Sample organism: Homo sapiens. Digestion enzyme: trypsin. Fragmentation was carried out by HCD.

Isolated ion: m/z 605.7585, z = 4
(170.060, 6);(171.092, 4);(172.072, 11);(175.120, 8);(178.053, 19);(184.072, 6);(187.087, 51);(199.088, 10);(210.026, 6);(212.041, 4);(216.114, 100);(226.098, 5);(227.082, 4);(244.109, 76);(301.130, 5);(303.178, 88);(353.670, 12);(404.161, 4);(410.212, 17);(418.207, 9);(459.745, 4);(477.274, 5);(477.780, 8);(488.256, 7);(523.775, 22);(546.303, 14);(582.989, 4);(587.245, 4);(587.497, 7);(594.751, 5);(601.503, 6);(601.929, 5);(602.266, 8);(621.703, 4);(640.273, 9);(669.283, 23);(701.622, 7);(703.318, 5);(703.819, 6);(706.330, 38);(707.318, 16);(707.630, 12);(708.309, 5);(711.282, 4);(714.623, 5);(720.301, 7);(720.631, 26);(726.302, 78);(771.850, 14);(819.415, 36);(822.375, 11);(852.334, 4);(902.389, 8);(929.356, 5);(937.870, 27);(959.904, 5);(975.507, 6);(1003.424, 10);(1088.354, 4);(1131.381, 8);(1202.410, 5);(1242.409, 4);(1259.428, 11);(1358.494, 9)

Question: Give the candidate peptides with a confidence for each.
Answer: {"GWGNSDC(+57.02)THDEDAGVIC(+57.02)KDQR": 0.99}

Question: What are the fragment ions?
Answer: {"172.072": "internal-GN", "175.120": "y_1", "216.114": "a_2", "226.098": "b_2-H2O", "244.109": "b_2", "301.130": "b_3", "303.178": "y_2", "353.670": "y_5++", "404.161": "internal-C(+57.02)KD", "410.212": "y_6++", "418.207": "y_3", "459.745": "y_7++", "488.256": "y_8++", "523.775": "y_9++", "546.303": "y_4", "601.503": "precursor-NH3++++", "601.929": "y_15+++", "602.266": "y_15+++ iso1", "621.703": "b_11-NH3++", "640.273": "y_16+++", "669.283": "y_17+++", "703.318": "y_12++", "703.819": "y_12++ iso1", "706.330": "y_5", "726.302": "y_19+++", "771.850": "y_13++", "819.415": "y_6", "822.375": "y_14++", "902.389": "y_15++", "929.356": "b_17-NH3++", "937.870": "b_17++", "959.904": "y_16++", "975.507": "y_8", "1003.424": "y_17++", "1242.409": "b_11-NH3", "1259.428": "b_11"}

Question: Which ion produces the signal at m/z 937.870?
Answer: m/z 937.870 = b_17++; the first 17 residues (GWGNSDCTHDEDAGVIC), charge 2+.